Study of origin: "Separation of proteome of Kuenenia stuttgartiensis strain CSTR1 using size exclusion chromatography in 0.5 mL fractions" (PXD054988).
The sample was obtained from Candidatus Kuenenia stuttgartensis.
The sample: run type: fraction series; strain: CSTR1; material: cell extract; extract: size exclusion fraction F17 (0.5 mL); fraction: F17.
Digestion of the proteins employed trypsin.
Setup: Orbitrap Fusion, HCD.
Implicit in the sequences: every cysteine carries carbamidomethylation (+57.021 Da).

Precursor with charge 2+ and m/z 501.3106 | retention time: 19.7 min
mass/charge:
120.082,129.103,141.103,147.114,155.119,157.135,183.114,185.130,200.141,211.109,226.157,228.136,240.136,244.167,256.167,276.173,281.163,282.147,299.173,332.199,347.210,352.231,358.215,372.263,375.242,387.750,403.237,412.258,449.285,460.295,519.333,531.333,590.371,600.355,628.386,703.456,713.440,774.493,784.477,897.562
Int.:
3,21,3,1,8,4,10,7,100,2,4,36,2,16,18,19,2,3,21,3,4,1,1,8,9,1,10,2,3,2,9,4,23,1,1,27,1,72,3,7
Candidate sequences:
1. NIALAFKPK, 99%
Modified residues: none | Elemental formula: C48H80N12O11 | Monoisotopic mass: 1000.6070 Da | Precursor mass error: -0.3 ppm | Explained intensity: 89% | Bonds covered: 7 of 8 | Taxon: Kuenenia stuttgartiensis | Measured neutral mass: 1000.607 Da | Residues the ladder does not order: N1-I2
What each peak is: [(120.08, "F immonium"), (129.10, "y1-H2O"), (147.11, "y1"), (157.14, "IA-CO internal"), (185.13, "IA internal"), (200.14, "a2"), (211.11, "b2-NH3"), (226.16, "y2-H2O"), (228.14, "b2"), (244.17, "y2"), (256.17, "ALA internal"), (276.17, "FK internal"), (281.16, "b3-H2O"), (282.15, "b3-NH3"), (299.17, "b3"), (332.20, "LAF internal"), (347.21, "AFK internal"), (352.23, "y6^2"), (372.26, "y3"), (387.75, "y7^2"), (403.24, "ALAF internal"), (412.26, "b4"), (460.30, "LAFK internal"), (519.33, "y4"), (590.37, "y5"), (703.46, "y6"), (774.49, "y7")]